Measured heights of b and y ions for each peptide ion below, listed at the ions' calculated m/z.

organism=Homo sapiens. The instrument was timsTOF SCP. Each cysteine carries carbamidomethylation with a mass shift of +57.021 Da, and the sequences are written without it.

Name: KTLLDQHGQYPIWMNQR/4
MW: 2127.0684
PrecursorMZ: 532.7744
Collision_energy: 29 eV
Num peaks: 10
343.234 450 b3+
417.220 808 y3+
472.742 480 y7++
511.275 869 b9++
548.261 755 y4+
571.345 999 b5+
592.807 732 b10++
697.875 762 b12++
734.340 625 y5+
893.484 69 b8+

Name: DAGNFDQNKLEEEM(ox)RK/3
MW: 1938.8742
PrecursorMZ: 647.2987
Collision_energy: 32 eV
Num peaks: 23
244.093 256 b3+
354.671 261 y5++
358.136 236 b4+
419.192 226 y6++
450.249 197 y3+
495.717 344 b9++
505.204 303 b5+
552.259 177 b10++
579.292 256 y4+
596.803 276 y9++
620.231 93 b6+
660.832 404 y10++
708.334 244 y5+
718.346 778 y11++
748.290 234 b7+
791.880 999 y12++
819.341 155 b14++
837.377 128 y6+
848.902 143 y13++
877.412 630 y14++
950.461 153 y7+
990.428 135 b9+
1078.556 153 y8+

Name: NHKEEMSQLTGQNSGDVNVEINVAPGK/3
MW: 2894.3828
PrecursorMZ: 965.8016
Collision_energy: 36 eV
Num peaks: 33
301.187 688 y3+
372.224 347 y4+
492.714 409 b8++
509.247 549 b4+
549.256 368 b9++
585.336 637 y6+
599.780 590 b10++
628.290 476 b11++
638.289 342 b5+
692.320 440 b12++
698.420 492 y7+
749.341 999 b13++
792.857 533 b14++
820.916 632 y16++
821.368 528 b15++
827.462 481 y8+
849.426 471 y17++
856.362 637 b7+
878.881 595 b16++
899.950 233 y18++
926.531 347 y9+
928.416 466 b17++
956.492 579 y19++
984.420 248 b8+
985.437 404 b18++
1034.971 492 b19++
1040.573 445 y10+
1097.504 321 b9+
1099.493 662 b20++
1198.552 424 b10+
1262.590 461 b23++
1322.648 419 y25++
1398.722 98 y14+

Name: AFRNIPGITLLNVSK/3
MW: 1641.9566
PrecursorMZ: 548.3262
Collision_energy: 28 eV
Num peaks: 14
447.256 999 y4+
485.777 452 b9++
521.319 747 y10++
542.319 431 b10++
560.340 494 y5+
602.341 531 b5+
673.424 479 y6+
699.394 494 b6+
748.933 757 b14++
756.415 436 b7+
774.472 184 y7+
869.499 268 b8+
944.578 47 y9+
970.547 405 b9+

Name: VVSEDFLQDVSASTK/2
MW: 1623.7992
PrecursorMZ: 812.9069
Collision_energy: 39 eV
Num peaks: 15
286.176 677 b3+
335.193 795 y3+
406.230 346 y4+
493.262 598 y5+
530.246 417 b5+
592.330 488 y6+
677.314 684 b6+
707.357 551 y7+
790.398 79 b7+
835.416 519 y8+
948.500 999 y9+
1033.484 362 b9+
1095.568 621 y10+
1210.595 440 y11+
1339.638 598 y12+

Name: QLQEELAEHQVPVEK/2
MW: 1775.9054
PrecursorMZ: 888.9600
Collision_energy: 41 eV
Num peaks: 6
472.277 999 y4+
571.345 739 y5+
628.294 895 b5+
836.462 926 y7+
1036.542 593 y9+
1535.770 552 y13+

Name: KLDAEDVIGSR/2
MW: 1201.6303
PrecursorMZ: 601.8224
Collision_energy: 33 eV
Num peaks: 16
242.186 470 b2+
319.172 696 y3+
357.213 548 b3+
428.250 316 b4+
432.257 490 y4+
531.325 490 y5+
557.293 896 b5+
646.352 999 y6+
672.320 425 b6+
771.388 561 b7+
775.394 522 y7+
846.432 960 y8+
884.472 309 b8+
941.494 322 b9+
961.458 986 y9+
1074.543 561 y10+

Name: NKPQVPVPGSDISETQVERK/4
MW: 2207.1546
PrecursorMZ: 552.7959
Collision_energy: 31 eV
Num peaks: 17
432.257 227 y3+
468.257 351 b4+
488.757 517 y8++
531.325 273 y4+
567.325 999 b5+
659.383 390 y5+
664.378 315 b6+
674.839 337 y12++
723.365 485 y13++
724.873 170 b14++
760.431 205 y6+
763.446 234 b7+
772.899 237 y14++
821.426 337 y15++
889.474 237 y7+
976.506 78 y8+
1089.590 159 y9+